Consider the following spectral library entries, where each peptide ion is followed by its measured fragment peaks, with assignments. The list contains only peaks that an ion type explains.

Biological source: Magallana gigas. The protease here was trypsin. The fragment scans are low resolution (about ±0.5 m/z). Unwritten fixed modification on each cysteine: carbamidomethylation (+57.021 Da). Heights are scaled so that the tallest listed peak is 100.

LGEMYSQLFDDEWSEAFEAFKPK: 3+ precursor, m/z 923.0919
431.31;4 "b4"
590.38;3 "y5"
594.27;4 "b5"
719.48;4 "y6"
809.33;4 "b7"
850.13;14 "y14^2+"
866.44;5 "y7"
937.57;3 "y8"
980.18;34 "y16^2+"
1044.24;22 "y17^2+"
1066.65;2 "y9"
1069.59;3 "b9"
1087.76;100 "y18^2+"
1153.67;5 "y10"
1169.29;63 "y19^2+"
1234.82;26 "y20^2+"
1327.82;10 "y22^2+"
1339.75;3 "y11"
Chance of being right: 99%

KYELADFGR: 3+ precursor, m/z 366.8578
120.13;6 "imm F"
175.17;8 "y1"
190.15;10 "y3^2+"
232.23;14 "y2"
247.79;34 "y4^2+"
283.27;9 "y5^2+"
303.47;100 "b5^2+"
352.02;8 "b6-H2O^2+"
379.35;24 "y3"
380.33;3 "y3 13C"
421.27;8 "b3"
422.24;2 "b3 13C"
434.25;11 "b7^2+"
476.32;13 "y4-H2O"
494.30;67 "y4"
495.27;7 "y4 13C"
534.34;48 "b4"
535.31;7 "b4 13C"
565.36;3 "y5"
605.38;23 "b5"
606.43;4 "b5 13C"
720.42;8 "b6"
Chance of being right: 99%

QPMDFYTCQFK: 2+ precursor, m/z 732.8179
455.23;7 "b4-NH3"
582.31;4 "y4"
602.31;8 "b5-NH3"
620.30;2 "y9^2+"
683.38;10 "y5"
684.36;2 "y5 13C"
723.94;100 "prec-H2O^2+"
765.25;4 "b6-NH3"
766.35;1 "b6-NH3 13C"
846.43;13 "y6"
847.46;3 "y6 13C"
866.42;2 "b7-NH3"
993.46;3 "y7"
994.37;1 "y7 13C"
1108.54;2 "y8"
1301.50;2 "b10-NH3"
1302.47;1 "b10-NH3 13C"
Chance of being right: 99%

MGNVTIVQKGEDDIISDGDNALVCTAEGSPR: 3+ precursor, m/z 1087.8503
416.21;11 "y4"
616.33;11 "y6 or b6"
717.43;20 "y7"
807.56;10 "b15^2+"
824.72;8 "y16^2+"
877.35;100 "y8"
878.37;26 "y8 13C"
881.45;12 "y17^2+"
908.55;11 "b17^2+"
958.45;7 "y9-H2O"
959.54;8 "y9-NH3"
976.45;56 "y9"
977.47;22 "y9 13C"
994.59;20 "b19^2+"
1028.54;10 "b10"
1044.13;11 "y20-H2O^2+ or y30^3+"
1051.96;23 "b20^2+"
1053.28;12 "y20^2+"
1143.84;29 "b22^2+"
1157.57;12 "b11"
1193.26;38 "b23^2+"
1210.26;9 "y23^2+"
1256.54;7 "y12-H2O"
1257.62;10 "y12-NH3"
1274.29;33 "y24^2+"
1359.24;11 "b26^2+"
1387.79;9 "b13"
1423.94;33 "b27^2+"
1446.61;13 "y14"
1447.69;8 "y14 13C"
1452.42;14 "b28^2+"
1495.60;12 "b29^2+"
1500.79;11 "b14"
1613.83;21 "b15"
1614.72;11 "b15 13C"
1648.71;7 "y16"
1649.79;9 "y16 13C"
Chance of being right: 99%

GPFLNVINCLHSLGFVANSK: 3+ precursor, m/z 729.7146
302.20;7 "b3"
415.38;6 "b4"
419.36;2 "y4"
518.34;2 "y5"
529.32;2 "b5"
611.27;22 "b6-NH3"
612.31;10 "b6-NH3 13C"
628.26;7 "b6"
665.53;3 "y6"
715.17;11 "y13-H2O^2+"
722.44;12 "y7"
780.65;87 "y14^2+"
830.20;40 "y15^2+"
887.13;100 "y16^2+"
922.50;6 "y9"
923.44;3 "y9 13C"
943.76;40 "y17^2+"
1017.20;24 "y18^2+"
1059.55;3 "y10"
1060.56;2 "y10 13C"
Chance of being right: 99%